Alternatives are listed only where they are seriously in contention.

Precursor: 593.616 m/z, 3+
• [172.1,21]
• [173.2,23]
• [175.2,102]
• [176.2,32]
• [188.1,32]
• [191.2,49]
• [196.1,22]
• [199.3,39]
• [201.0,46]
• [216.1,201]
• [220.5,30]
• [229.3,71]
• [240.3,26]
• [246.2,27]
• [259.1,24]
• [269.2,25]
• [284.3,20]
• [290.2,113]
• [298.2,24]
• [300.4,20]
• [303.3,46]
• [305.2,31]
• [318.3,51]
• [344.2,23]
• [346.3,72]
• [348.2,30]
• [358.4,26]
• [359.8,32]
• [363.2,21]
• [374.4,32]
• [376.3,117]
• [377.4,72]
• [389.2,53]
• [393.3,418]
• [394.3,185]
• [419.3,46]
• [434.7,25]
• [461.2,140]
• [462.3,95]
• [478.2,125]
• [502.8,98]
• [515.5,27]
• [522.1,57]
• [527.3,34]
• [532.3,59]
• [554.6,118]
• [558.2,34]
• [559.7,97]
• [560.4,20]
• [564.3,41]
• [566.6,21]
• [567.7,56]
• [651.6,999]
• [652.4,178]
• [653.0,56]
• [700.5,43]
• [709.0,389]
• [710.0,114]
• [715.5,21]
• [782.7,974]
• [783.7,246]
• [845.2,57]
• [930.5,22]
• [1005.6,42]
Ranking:
  TNFDPAEWGTKIEDR [0.99]
Mods: none; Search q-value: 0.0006; Species: Sus scrofa; Observed mass: 1777.826 Da; Stretches of unproven order: T1-N2, P5-E7, W8-K11
Assigned peaks: {"y1": 175.2, "a2": 188.1, "b2": 216.1, "y2": 290.2, "b3": 363.2, "y3": 419.3, "b4-NH3": 461.2, "b4": 478.2, "y8^2": 502.8, "y4": 532.3, "y11^2": 651.6, "y12^2": 709.0, "y13^2": 782.7}

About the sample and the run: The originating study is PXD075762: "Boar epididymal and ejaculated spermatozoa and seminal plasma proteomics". The sample originates from Sus scrofa domesticus. The sample: strain: Pietrain; material: epididymal spermatozoa; health: mature fertile; fraction: gel band 15; extract: SDS extraction, SDS-PAGE in-gel tryptic digest. Enzymatic digestion was performed using trypsin. MS2 spectra: CID, acquired on LTQ Orbitrap Velos. Fragment m/z values are accurate only to about 0.5.